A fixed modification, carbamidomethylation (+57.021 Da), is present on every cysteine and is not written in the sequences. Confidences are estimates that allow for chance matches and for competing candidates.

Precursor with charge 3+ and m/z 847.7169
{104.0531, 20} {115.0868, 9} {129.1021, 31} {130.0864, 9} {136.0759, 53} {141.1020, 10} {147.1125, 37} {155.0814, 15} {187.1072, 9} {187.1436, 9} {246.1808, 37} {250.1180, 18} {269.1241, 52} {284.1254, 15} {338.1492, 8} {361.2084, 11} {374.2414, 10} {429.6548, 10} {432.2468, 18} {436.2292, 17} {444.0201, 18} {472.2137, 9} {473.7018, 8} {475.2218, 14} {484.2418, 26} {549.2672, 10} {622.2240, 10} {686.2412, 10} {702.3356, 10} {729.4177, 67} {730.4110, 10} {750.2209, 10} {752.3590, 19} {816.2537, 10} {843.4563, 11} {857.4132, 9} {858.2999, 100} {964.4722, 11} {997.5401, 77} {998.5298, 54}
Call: M(+15.99)SENAHGDPCTLTNPGNPTVADVK
Estimated confidence: fairly high
Mods: oxidation on M1
Formula: C103H165N31O40S2
Calculated mass: 2540.1272 Da
Error: +0.7 ppm
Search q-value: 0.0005
What each peak is:
  858.2999 b8
  997.5401 y10
  729.4177 y7
  269.1241 internal NPG
  147.1125 y1
  246.1808 y2
  129.1021 y1-H2O
  484.2418 internal PTVAD
  104.0531 imm. M
  432.2468 y4
  155.0814 internal PG
  843.4563 y8
  361.2084 y3
  429.6548 b8^2
  130.0864 y1-NH3

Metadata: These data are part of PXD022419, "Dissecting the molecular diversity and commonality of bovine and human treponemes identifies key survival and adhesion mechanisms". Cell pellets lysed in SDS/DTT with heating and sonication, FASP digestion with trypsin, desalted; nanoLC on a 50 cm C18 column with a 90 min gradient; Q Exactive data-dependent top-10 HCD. The sample: material: cell pellet. For digestion, trypsin was used. Spectra from Q Exactive.